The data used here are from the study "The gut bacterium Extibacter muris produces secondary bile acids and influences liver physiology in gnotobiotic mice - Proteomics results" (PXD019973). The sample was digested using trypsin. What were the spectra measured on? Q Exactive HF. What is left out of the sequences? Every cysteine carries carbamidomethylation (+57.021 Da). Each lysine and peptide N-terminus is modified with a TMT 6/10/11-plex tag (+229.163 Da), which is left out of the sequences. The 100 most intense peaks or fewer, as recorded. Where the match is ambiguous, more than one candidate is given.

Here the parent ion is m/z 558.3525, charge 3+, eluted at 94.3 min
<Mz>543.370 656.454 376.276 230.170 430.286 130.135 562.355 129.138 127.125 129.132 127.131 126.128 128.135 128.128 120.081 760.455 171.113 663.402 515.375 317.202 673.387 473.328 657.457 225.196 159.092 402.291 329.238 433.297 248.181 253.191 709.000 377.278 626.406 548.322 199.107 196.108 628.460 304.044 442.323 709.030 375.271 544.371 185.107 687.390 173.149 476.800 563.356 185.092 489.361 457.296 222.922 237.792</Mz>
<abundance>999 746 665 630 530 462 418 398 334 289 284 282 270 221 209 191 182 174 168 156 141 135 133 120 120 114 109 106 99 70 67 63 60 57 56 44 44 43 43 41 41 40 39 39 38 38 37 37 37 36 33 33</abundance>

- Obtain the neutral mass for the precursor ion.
  It is 1672.036 Da, since (m/z − 1.00728) × 3 gives that value.

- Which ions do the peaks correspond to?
  126.13: reporter, 127.13: reporter, 127.13: reporter, 128.13: reporter, 128.14: reporter, 129.13: reporter, 129.14: reporter, 130.14: reporter, 159.09: imm. W, 171.11: IG internal, 185.09: SP internal, 199.11: PT internal, 230.17: whole tag, 317.20: b1, 376.28: y1, 377.28: y1 M+1, 402.29: a2, 430.29: b2, 515.38: a3, 543.37: b3, 544.37: b3 M+1, 562.36: y2, 563.36: y2 M+1, 628.46: a4, 656.45: b4, 657.46: b4 M+1, 663.40: y3, 760.46: y4

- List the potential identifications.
  1. SLLLIGSPTWK [0.99]

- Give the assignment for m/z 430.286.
  The signal at m/z 430.286 is annotated b2: the first 2 residues (SL), charge 1+.